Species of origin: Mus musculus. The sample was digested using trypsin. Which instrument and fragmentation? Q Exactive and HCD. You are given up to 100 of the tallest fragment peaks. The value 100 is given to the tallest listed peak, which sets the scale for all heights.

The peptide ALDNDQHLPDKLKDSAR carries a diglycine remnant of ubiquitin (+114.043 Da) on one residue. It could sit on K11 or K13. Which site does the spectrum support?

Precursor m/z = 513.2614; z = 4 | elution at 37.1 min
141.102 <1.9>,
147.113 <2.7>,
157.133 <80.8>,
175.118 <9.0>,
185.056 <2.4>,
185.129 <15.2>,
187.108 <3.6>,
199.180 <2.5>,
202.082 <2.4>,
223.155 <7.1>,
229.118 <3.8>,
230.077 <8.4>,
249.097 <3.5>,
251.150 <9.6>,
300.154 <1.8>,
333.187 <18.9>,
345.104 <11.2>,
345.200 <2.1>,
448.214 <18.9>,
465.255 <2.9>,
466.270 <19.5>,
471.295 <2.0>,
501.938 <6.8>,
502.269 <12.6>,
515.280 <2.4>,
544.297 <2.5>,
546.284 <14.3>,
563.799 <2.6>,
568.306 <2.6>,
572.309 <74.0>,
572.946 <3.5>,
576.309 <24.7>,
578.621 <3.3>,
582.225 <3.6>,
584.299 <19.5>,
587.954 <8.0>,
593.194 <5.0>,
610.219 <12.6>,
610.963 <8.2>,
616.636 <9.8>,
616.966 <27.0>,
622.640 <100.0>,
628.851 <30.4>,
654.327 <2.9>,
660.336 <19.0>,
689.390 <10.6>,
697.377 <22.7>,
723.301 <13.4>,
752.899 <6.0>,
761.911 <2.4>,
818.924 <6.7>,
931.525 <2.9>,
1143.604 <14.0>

The ion evidence from y6^2 at 345.200, y5 at 576.309 and y6 at 689.390 matches a modified K11 and not a modification on K13. The modification is located at K11, i.e. ALDNDQHLPDK(gg)LKDSAR.

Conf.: 0.99
Annotated peaks: 157.133 = a2, 175.118 = y1, 185.129 = b2, 202.082 = DN-28 internal, 223.155 = HL-28 internal, 229.118 = LD internal, 230.077 = DN internal, 251.150 = HL internal, 300.154 = b3, 333.187 = y3, 345.104 = DND internal, 345.200 = y6^2, 448.214 = y4, 465.255 = y11^3, 466.270 = y7^2, 546.284 = y13^3, 563.799 = y9-17^2, 568.306 = LPDK(gg) internal, 572.309 = y9^2, 576.309 = y5, 584.299 = y14^3, 622.640 = y15^3, 628.851 = y10^2, 660.336 = y16^3, 689.390 = y6, 697.377 = y11^2, 752.899 = y12-17^2, 818.924 = y13^2, 931.525 = y7, 1143.604 = y9